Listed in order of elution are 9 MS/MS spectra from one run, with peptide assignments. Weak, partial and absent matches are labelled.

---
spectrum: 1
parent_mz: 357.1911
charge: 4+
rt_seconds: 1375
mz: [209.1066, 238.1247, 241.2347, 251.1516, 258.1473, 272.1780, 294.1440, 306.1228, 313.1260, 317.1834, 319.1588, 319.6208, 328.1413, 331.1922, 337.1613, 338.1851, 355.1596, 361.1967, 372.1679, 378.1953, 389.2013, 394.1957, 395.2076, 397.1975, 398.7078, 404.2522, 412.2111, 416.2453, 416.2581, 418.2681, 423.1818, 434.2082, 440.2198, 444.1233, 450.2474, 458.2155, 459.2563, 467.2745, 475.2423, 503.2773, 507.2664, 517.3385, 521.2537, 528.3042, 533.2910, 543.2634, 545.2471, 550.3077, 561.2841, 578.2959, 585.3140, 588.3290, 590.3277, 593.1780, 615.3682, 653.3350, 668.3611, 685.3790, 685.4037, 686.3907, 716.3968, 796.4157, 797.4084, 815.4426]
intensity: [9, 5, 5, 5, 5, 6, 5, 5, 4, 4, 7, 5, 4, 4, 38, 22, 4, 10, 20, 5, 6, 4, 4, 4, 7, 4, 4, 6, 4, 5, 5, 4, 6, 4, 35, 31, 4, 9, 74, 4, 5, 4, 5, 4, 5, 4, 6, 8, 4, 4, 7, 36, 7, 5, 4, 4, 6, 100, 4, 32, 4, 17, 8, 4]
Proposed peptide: YAHQLQPIHYR 99%
PTMs: none; Share of listed intensity explained: 58%; Organism: Homo sapiens
Peak identities: 338.1851 y2; 475.2423 y3; 238.1247 y3 2+; 588.3290 y4; 685.3790 y5; 372.1679 b3; 458.2155 y3-NH3; 796.4157 y6-NH3; 398.7078 y6-NH3 2+; 251.1516 internal IH; 337.1613 internal AHQ; 450.2474 internal AHQL; 507.2664 internal HQLQ

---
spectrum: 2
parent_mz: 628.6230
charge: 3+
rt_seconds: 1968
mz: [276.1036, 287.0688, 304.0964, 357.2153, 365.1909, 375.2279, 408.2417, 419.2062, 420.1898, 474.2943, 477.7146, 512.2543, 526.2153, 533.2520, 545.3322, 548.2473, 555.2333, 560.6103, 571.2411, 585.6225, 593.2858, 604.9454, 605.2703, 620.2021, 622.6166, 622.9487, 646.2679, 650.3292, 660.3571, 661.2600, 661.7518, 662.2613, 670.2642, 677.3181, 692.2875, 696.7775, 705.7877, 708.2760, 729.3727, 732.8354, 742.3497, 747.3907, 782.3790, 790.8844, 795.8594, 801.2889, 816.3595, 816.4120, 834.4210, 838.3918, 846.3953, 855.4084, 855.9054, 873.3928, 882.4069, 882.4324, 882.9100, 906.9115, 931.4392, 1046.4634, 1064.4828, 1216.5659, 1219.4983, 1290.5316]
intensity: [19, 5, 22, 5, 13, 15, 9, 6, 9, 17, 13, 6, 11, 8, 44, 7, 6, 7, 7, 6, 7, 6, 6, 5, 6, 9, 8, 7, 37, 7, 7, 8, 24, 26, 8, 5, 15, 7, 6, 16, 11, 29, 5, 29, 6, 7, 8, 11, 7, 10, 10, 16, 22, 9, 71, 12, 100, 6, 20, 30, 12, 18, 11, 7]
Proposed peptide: none found

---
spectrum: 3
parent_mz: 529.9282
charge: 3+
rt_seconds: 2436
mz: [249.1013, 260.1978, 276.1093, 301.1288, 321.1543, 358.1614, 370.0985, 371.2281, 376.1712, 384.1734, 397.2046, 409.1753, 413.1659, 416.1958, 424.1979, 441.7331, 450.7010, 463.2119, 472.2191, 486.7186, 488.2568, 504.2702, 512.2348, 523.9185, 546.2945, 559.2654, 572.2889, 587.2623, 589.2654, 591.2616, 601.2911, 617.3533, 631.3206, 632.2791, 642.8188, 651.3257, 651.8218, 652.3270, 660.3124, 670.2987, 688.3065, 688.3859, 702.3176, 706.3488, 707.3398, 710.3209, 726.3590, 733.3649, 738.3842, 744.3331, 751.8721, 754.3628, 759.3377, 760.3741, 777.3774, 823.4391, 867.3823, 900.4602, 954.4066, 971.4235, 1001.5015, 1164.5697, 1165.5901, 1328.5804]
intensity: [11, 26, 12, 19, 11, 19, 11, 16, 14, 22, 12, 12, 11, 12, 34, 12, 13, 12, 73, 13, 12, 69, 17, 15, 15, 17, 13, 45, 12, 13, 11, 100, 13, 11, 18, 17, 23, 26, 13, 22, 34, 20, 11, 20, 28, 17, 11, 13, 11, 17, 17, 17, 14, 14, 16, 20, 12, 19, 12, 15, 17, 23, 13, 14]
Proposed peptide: SAQHYTET[-18.0106]ALDEIK 75%; or SAQHYTE[-18.0106]TALDEIK 10%
The fragments leave the site open.
Organism: Homo sapiens
Peak identities for the leading candidate: 260.1978 y2; 504.2702 y4; 617.3533 y5; 688.3859 y6; 900.4602 y8; 1001.5015 y9; 1164.5697 y10; 651.3257 y11 2+; 424.1979 b4; 587.2623 b5; 688.3065 b6; 409.1753 b7 2+; 450.7010 b8 2+; 971.4235 b9; 1328.5804 b12; 371.2281 y3-H2O; 441.7331 y8-H2O 2+; 642.8188 y11-NH3 2+; 706.3488 y12-H2O 2+; 670.2987 b6-H2O; 954.4066 b9-NH3; 591.2616 b11-H2O 2+; 559.2654 a5; 660.3124 a6; 523.9185 precursor-H2O 3+; 301.1288 internal HY; 358.1614 internal LDE; 651.8218 y11 2+ M+1; 652.3270 y11 2+ M+2

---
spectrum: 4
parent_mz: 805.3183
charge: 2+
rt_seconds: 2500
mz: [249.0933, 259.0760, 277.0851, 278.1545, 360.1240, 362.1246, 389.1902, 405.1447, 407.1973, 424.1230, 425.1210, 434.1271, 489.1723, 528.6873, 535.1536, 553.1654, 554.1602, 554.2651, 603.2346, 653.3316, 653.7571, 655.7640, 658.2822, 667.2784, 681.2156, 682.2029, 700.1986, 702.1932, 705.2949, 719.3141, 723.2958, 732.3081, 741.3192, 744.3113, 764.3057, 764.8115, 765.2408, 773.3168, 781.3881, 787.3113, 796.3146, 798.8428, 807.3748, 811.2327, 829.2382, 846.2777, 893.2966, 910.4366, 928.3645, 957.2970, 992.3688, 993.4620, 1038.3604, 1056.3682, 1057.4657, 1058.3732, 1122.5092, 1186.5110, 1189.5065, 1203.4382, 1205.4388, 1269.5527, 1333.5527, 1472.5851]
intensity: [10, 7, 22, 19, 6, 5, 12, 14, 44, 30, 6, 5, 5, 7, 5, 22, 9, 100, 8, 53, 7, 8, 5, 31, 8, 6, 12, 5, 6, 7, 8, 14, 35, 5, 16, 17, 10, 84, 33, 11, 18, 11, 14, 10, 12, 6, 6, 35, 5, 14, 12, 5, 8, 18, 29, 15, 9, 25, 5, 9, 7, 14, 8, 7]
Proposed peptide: M[+31.9898]EMEM[+15.9949]EQVFEMK 55%; or MEM[+31.9898]EM[+15.9949]EQVFEMK 35%
The fragments leave the site open.
Organism: Homo sapiens
Peak identities for the leading candidate: 278.1545 y2; 407.1973 y3; 554.2651 y4; 653.3316 y5; 781.3881 y6; 910.4366 y7; 1057.4657 y8; 1186.5110 y9; 424.1230 b3; 553.1654 b4; 700.1986 b5; 829.2382 b6; 957.2970 b7; 1056.3682 b8; 1203.4382 b9; 389.1902 y3-H2O; 1122.5092 y9-CH4SO; 535.1536 b4-H2O; 765.2408 b6-CH4SO; 811.2327 b6-H2O; 893.2966 b7-CH4SO; 992.3688 b8-CH4SO; 1038.3604 b8-H2O; 773.3168 precursor-CH4SO 2+; 796.3146 precursor-H2O 2+; 259.0760 internal EM[+15.9949]-H2O; 277.0851 internal EM[+15.9949]; 405.1447 internal M[+15.9949]EQ

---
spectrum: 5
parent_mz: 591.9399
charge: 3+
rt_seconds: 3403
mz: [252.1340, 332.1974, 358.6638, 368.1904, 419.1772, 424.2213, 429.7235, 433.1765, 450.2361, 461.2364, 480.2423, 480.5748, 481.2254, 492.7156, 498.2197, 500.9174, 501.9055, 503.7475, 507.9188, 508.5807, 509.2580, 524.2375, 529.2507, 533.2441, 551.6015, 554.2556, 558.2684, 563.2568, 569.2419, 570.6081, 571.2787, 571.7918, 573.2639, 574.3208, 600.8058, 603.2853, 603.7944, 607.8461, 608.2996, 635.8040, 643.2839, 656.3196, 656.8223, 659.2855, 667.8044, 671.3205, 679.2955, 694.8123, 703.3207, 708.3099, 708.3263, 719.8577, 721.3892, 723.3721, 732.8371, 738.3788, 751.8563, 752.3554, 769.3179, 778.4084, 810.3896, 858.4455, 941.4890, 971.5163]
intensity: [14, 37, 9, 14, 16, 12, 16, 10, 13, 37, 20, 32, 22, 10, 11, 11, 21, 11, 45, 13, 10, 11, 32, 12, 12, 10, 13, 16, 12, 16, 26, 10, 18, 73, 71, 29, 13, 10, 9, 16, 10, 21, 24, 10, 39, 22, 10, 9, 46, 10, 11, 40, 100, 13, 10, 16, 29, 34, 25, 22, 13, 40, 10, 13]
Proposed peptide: GMT[-18.0106]PAEAEM[+15.9949]HFLENAK 85%
PTMs: dehydration on T3 and oxidation on M9; Share of listed intensity explained: 49%; Organism: Homo sapiens
Peak identities: 332.1974 y3; 461.2364 y4; 574.3208 y5; 721.3892 y6; 858.4455 y7; 429.7235 y7 2+; 603.2853 y10 2+; 667.8044 y11 2+; 703.3207 y12 2+; 751.8563 y13 2+; 529.2507 y14 3+; 569.2419 b6; 769.3179 b8; 941.4890 y8-CH4SO; 635.8040 y11-CH4SO 2+; 659.2855 y11-NH3 2+; 694.8123 y12-NH3 2+; 719.8577 y13-CH4SO 2+; 570.6081 precursor-CH4SO 3+; 252.1340 internal T[-18.0106]PA; 498.2197 internal PAEAE; 752.3554 y13 2+ M+1

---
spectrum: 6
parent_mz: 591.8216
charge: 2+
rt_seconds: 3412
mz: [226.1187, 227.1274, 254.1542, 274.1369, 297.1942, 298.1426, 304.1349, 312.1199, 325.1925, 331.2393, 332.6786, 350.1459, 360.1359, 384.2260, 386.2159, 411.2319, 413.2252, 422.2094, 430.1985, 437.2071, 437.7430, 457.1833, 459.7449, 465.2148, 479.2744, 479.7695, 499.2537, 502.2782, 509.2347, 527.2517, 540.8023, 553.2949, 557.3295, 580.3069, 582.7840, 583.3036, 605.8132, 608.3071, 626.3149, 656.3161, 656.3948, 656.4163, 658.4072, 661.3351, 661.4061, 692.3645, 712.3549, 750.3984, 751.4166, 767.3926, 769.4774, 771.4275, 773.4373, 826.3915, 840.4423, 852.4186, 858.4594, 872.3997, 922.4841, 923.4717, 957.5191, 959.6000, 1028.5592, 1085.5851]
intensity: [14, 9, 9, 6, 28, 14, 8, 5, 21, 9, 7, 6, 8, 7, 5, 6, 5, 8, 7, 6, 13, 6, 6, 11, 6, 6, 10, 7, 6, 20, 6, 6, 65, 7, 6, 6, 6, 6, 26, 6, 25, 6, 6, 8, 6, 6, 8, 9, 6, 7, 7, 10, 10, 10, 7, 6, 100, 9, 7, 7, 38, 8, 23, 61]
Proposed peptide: PGAVSDVPEAIK 99%
PTMs: none; Share of listed intensity explained: 63%; Organism: Homo sapiens
Peak identities: 331.2393 y3; 557.3295 y5; 656.3948 y6; 771.4275 y7; 386.2159 y7 2+; 858.4594 y8; 957.5191 y9; 479.2744 y9 2+; 1028.5592 y10; 1085.5851 y11; 226.1187 b3; 325.1925 b4; 527.2517 b6; 626.3149 b7; 852.4186 b9; 840.4423 y8-H2O; 509.2347 b6-H2O; 608.3071 b7-H2O; 297.1942 a4; 499.2537 a6; 583.3036 precursor-NH3 2+; 298.1426 internal PEA

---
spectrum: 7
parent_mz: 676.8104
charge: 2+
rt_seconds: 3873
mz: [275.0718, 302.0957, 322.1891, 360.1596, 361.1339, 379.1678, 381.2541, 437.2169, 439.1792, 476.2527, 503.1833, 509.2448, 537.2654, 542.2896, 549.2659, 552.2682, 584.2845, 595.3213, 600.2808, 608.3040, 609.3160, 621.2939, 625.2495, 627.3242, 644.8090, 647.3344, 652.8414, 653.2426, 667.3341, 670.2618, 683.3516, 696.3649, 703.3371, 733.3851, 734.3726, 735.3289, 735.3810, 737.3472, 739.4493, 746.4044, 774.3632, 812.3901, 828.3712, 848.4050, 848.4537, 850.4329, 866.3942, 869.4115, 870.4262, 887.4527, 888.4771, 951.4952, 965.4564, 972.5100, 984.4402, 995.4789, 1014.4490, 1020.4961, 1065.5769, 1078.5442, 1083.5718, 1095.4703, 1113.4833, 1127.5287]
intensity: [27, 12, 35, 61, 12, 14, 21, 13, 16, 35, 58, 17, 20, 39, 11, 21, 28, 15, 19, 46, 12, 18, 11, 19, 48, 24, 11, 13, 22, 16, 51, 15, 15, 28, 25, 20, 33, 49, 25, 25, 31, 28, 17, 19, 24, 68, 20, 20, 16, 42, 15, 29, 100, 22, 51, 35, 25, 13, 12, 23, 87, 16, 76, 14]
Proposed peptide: [+27.9949]-DMIDLEANFEK 80%
Peak identities: 537.2654 y4; 608.3040 y5; 737.3472 y6; 850.4329 y7; 965.4564 y8; 1078.5442 y9; 275.0718 b2; 503.1833 b4; 360.1596 a3

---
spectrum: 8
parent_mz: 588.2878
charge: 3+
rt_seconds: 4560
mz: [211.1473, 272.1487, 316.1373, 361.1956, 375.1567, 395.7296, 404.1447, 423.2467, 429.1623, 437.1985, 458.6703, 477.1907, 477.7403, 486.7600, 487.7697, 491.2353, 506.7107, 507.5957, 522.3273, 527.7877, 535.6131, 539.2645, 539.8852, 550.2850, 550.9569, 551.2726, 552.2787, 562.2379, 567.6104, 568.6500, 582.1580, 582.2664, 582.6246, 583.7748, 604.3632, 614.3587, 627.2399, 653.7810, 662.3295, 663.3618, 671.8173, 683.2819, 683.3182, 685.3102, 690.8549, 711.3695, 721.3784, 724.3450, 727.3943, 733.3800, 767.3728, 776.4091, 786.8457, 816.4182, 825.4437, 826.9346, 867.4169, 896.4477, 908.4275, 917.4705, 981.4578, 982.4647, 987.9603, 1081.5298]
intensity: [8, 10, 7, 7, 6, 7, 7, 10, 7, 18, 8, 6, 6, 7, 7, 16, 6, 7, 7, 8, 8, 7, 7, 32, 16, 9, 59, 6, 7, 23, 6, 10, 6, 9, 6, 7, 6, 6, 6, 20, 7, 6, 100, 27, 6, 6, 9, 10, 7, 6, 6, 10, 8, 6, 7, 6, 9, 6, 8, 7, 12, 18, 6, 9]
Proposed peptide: [+27.9949]-LC[+71.0371]HLLGMNVMEFTR 25%
Peak identities: 552.2787 y4; 683.3182 y5; 316.1373 b2; 867.4169 b7; 981.4578 b8; 491.2353 b8 2+

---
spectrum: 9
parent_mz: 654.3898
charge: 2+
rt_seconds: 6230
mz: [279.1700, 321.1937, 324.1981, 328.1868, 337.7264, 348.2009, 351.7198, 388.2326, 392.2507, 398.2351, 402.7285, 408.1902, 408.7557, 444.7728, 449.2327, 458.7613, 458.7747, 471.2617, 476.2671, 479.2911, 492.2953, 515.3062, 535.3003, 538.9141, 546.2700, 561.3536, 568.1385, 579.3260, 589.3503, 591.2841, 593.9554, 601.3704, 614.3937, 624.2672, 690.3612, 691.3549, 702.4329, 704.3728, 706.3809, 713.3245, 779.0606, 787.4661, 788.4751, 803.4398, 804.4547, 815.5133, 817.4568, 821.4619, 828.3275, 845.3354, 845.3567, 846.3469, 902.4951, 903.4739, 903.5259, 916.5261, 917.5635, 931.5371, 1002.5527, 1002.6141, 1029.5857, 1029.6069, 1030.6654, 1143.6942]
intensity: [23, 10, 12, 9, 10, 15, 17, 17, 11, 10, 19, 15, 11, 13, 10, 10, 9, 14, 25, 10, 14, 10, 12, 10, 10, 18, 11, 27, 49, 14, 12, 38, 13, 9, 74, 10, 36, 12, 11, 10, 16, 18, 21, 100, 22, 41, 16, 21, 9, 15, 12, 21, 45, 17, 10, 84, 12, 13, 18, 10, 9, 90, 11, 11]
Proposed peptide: VDPLHQLILLF 35%
Peak identities: 279.1700 y2; 392.2507 y3; 690.3612 b6; 803.4398 b7; 916.5261 b8; 458.7613 b8 2+; 1029.6069 b9; 515.3062 b9 2+; 348.2009 internal PLH; 492.2953 internal LHQL; 702.4329 internal PLHQLI

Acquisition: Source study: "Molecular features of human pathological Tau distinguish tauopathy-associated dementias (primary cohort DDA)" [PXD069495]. The sample derives from Homo sapiens. The sample: material: cerebral cortex; clinical group: chronic traumatic encephalopathy; extract: sarkosyl-insoluble fraction. The proteins underwent trypsin digestion. Analysis was carried out on timsTOF Pro.